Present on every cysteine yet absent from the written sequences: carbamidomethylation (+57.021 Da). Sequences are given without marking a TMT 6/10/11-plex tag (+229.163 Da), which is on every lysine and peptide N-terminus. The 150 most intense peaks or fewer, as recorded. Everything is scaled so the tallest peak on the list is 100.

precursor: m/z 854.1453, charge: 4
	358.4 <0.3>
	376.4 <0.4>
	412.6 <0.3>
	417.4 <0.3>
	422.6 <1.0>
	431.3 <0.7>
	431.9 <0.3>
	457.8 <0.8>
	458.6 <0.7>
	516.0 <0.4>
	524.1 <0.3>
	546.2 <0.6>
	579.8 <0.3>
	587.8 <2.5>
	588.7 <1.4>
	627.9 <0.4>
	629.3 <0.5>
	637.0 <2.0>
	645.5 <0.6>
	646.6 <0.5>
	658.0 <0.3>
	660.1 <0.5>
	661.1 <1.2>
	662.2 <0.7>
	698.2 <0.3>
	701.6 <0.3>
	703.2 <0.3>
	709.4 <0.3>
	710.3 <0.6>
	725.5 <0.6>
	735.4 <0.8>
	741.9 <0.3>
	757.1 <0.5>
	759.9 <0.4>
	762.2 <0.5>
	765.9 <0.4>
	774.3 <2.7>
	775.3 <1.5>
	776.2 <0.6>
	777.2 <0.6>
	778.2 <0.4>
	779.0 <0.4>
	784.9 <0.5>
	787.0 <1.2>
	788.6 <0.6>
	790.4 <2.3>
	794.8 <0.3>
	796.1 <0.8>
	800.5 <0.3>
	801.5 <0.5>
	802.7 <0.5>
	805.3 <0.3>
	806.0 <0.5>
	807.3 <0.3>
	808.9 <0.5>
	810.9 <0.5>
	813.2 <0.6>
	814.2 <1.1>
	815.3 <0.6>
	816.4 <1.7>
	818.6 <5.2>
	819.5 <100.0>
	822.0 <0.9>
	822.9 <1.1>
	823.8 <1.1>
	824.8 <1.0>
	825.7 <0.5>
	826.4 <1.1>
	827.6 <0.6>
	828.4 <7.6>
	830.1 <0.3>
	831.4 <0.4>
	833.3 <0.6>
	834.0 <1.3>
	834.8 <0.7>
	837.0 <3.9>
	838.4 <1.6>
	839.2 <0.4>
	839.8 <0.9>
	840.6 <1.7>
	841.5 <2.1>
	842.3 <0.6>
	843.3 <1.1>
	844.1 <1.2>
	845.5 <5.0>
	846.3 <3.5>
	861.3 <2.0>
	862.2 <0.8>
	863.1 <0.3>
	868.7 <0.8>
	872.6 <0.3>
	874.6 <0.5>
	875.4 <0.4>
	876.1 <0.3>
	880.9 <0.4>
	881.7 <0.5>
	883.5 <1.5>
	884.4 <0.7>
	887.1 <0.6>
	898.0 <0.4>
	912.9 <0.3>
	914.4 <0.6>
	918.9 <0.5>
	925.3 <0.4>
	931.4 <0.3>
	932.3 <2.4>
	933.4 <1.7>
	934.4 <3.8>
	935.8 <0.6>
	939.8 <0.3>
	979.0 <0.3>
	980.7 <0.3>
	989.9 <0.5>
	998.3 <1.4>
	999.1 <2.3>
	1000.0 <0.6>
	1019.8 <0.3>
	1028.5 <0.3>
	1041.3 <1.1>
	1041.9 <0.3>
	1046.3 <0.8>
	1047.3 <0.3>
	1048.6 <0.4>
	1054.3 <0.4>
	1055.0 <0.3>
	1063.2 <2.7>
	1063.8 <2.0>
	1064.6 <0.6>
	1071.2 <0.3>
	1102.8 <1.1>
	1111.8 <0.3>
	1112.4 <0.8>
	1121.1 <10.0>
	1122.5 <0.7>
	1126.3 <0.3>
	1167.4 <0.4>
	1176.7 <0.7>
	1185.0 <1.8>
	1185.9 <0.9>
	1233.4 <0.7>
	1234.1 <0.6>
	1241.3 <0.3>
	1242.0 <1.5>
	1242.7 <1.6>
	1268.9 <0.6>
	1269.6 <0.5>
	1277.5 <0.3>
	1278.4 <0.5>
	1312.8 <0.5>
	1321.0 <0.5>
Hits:
  QGMDLSANQDEETDQETFQLEIDRDTR - 90%
Modifications: only the fixed ones; Formula: C136[13C]4H222N39[15N]O57S; Monoisotopic mass: 3412.5528 Da; Matched intensity: 8%; Backbone bonds with an ion: 6 of 26; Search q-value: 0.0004; Protein match: Fascin (Fscn1, Q61553); Stretches of unproven order: Q1-L5, N8-Q9, T13-R27
What each peak is: 587.8: b9^2+; 774.3: b5; 775.3: b5 M+1; 861.3: b6; 862.2: b6 M+1; 932.3: b7; 933.4: b7 M+1; 934.4: y15^2+; 1063.2: y17^2+

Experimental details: The sample was taken from Mus musculus. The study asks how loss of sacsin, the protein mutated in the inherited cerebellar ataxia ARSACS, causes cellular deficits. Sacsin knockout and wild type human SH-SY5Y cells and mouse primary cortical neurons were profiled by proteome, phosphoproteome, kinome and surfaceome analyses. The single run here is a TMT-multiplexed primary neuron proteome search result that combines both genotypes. Digestion was done with trypsin. Fragmentation: CID. MS2 resolution: low (0.5 m/z tolerance).